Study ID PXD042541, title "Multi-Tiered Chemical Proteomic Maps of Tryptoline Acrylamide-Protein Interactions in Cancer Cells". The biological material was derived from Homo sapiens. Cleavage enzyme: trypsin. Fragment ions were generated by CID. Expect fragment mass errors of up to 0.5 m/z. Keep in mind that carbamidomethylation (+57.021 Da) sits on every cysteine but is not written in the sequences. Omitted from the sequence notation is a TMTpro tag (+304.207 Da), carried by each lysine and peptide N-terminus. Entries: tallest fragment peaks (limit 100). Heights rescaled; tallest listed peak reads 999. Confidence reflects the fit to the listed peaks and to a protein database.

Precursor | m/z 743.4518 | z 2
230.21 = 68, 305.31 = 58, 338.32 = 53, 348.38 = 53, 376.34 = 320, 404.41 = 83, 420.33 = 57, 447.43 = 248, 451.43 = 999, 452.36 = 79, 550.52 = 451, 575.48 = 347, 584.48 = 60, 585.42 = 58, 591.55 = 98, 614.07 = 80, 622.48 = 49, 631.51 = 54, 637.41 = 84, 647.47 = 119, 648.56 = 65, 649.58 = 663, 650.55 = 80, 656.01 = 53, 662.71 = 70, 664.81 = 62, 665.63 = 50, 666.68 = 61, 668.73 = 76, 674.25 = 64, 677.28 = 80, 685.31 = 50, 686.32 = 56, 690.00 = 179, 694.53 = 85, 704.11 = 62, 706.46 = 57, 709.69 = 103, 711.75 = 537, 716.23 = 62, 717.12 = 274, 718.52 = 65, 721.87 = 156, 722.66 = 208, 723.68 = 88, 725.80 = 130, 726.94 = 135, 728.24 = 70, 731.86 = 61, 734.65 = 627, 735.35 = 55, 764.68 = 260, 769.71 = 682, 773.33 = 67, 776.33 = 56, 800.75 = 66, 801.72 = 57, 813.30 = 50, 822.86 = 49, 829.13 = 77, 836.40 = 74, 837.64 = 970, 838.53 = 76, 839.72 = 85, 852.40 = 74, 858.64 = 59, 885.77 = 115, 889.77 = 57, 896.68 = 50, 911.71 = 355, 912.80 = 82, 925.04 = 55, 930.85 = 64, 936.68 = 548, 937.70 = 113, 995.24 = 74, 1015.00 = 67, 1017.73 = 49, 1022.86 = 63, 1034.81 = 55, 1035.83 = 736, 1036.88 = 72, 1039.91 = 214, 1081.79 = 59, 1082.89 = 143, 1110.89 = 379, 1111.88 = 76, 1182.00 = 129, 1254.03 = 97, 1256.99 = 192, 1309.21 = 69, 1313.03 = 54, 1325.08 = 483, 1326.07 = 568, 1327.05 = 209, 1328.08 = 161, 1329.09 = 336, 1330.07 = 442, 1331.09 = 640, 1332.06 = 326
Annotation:
451.43,y1
837.64,b5
1035.83,b7
649.58,y3
734.65,parent-18^2
936.68,b6
550.52,y2
1110.89,y7
911.71,y5
575.48,b3
376.34,b1
764.68,y4
447.43,b2
1039.91,y6
722.66,b4
937.70,b6 13C
723.68,b4 13C
694.53,a4
912.80,y5 13C
650.55,y3 13C
452.36,y1 13C
1111.88,y7 13C
838.53,b5 13C
1036.88,b7 13C
631.51,y3-18
348.38,a1
1017.73,b7-18
Proposed peptide: AAQFDVVK (very high, 99%)
Chemical formula: C56[13C]14H114N12[15N]4O18
Calculated monoisotopic mass: 1484.8848 Da
Backbone bonds with an ion: 7 of 7
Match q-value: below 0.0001
From protein: DNA-directed RNA polymerase III subunit RPC2 (POLR3B, Q9NW08)
Taxon: Homo sapiens
Observed mass: 1484.889 Da
Order not shown by the fragments: none